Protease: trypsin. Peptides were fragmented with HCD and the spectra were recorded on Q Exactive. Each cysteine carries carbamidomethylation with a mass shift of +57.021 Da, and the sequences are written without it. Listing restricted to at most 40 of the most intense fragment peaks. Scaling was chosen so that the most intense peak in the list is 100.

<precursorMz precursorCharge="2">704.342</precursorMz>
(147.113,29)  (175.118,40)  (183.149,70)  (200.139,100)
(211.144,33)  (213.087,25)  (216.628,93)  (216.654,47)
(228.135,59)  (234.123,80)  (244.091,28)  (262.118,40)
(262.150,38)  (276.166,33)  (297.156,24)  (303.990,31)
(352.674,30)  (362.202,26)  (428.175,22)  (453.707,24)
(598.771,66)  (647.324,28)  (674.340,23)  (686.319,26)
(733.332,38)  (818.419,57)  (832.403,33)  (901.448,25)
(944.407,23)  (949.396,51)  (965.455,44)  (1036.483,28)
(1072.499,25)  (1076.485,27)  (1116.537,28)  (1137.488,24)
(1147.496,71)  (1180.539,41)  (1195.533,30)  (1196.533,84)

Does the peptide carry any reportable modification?
Yes. The peptide carries the following: oxidation on M5.

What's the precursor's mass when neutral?
1406.669 Da, from (m/z − 1.00728) × 2.

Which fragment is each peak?
a_2 200.139 | b_2 228.135 | y_7 818.419 | y_8 965.455 | y_10 1180.539 | y_1 147.113 | y_11^2 647.324 | y_9-17 1076.485 | b_6-17 686.319 | y_3 362.202 | b_3-18 297.156

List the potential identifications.
1) NLSQM[Oxidation]LDEVNTK | 0.99

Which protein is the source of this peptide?
Uveal autoantigen with coiled-coil domains and ankyrin repeats protein (UACA, Q8HYY4), residues 263 to 274.